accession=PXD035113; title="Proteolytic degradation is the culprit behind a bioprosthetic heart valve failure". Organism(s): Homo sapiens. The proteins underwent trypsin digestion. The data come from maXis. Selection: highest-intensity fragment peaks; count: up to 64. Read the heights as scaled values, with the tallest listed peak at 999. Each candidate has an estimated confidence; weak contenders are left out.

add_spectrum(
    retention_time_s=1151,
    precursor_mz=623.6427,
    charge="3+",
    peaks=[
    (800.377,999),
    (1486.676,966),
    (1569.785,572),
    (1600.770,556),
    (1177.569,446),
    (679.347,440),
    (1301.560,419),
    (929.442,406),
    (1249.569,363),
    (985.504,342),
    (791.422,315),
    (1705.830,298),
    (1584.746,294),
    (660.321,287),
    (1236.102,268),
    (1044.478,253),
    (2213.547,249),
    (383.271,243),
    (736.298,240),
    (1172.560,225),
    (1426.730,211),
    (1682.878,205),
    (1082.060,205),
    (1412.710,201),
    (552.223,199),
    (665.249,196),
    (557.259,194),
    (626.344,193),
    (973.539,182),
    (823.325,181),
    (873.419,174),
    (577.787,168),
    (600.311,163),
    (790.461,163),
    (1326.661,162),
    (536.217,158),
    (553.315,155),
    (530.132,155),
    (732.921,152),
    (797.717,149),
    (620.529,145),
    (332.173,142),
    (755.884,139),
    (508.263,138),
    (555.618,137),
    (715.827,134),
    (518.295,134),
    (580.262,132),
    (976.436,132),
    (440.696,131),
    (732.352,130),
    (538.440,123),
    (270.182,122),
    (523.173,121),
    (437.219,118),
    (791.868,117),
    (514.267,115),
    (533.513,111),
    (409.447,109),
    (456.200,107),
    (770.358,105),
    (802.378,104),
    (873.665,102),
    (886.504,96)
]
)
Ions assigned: b2 (270.182); b3 (383.271); y3 (437.219); y6 (679.347); y14-NH3++ (791.868); y14++ (800.377); y8 (929.442); y9 (1044.478); b10-H2O (1172.560); y11 (1301.560); y13 (1486.676)
Peptide call: [Carbamidomethyl]-IVLGQEQDSYGGKFDR - speculative